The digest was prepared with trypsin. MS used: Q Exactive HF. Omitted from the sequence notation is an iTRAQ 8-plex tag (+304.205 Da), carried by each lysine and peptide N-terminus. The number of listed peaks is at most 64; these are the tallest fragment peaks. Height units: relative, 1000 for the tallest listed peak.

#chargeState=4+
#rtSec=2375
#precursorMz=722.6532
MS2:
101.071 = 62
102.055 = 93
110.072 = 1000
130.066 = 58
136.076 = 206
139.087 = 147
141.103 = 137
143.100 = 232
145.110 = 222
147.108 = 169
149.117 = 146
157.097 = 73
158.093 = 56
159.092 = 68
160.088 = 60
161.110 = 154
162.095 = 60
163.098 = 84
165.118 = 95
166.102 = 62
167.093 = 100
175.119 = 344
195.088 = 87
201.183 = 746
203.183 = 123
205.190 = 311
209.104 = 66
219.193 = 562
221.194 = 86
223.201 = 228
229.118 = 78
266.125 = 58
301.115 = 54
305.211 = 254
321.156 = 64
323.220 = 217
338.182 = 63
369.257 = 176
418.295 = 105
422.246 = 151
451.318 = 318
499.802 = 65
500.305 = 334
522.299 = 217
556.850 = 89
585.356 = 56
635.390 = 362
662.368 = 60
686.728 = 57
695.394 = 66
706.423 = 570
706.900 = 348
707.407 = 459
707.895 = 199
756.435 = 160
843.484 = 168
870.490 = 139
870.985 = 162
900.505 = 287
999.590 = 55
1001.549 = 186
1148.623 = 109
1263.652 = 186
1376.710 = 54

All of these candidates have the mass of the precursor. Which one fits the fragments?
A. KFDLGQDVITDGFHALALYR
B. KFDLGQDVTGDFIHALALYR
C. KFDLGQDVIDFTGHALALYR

KFDLGQDVIDFTGHALALYR, labeled C. b and y ions with a match: 16 for A, 15 for B and 20 for C.

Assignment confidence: confident
Assignments: 101.07 is imm. Q, 110.07 is imm. H, 136.08 is imm. Y, 158.09 is y1-NH3, 167.09 is int(GH-CO), 175.12 is y1, 195.09 is int(GH), 209.10 is int(HA), 229.12 is int(DL), 266.13 is int(GHA), 301.12 is int(GQD), 305.21 is whole tag, 321.16 is y2-NH3, 338.18 is y2, 369.26 is b1 2+, 422.25 is y7 2+, 500.31 is b3 2+, 522.30 is y4, 556.85 is b4 2+, 585.36 is b5 2+, 635.39 is y5, 706.42 is y6, 706.90 is b7 2+, 707.41 is b7 2+ isotope, 756.44 is b8 2+, 843.48 is y7, 870.49 is b10 2+, 870.99 is b10 2+ isotope, 900.51 is y8, 999.59 is b3, 1001.55 is y9, 1148.62 is y10, 1263.65 is y11, 1376.71 is y12